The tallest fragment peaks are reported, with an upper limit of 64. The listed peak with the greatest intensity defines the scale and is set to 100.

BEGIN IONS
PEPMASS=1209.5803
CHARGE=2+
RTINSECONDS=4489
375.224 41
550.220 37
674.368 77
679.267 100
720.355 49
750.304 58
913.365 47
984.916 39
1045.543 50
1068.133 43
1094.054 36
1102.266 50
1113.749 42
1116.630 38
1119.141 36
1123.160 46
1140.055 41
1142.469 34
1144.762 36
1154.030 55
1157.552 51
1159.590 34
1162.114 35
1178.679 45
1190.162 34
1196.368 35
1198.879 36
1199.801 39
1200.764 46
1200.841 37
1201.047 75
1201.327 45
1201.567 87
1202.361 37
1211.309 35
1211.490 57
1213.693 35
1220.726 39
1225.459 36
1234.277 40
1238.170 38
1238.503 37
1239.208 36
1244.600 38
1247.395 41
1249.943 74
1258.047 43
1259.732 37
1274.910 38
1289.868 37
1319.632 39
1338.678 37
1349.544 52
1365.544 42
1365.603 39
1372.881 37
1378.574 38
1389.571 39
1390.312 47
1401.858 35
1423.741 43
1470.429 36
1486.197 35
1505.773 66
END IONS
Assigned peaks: 375.224 [y(3) +IDK]; 674.368 [y(6) +DAI]; 1045.543 [y(9) +EEI]; 1505.773 [y(13)]; 550.220 [b(4)]; 679.267 [b(5) +E]; 750.304 [b(6) +A]; 913.365 [b(7) +Y]; 1201.047 [prec-17(2+)]
Candidates, best first:
* (cam)-YTNNEAYFDVVEEIDAIIDK, low
Neutral mass: 2417.146 Da

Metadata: Sample source (organism): Homo sapiens. Sample conditions: strain: FreeStyle 293-F; material: cells; treatment: glucagon (1-29); dose: 1 µM; time: 10 min. Peptides were produced with trypsin as the protease.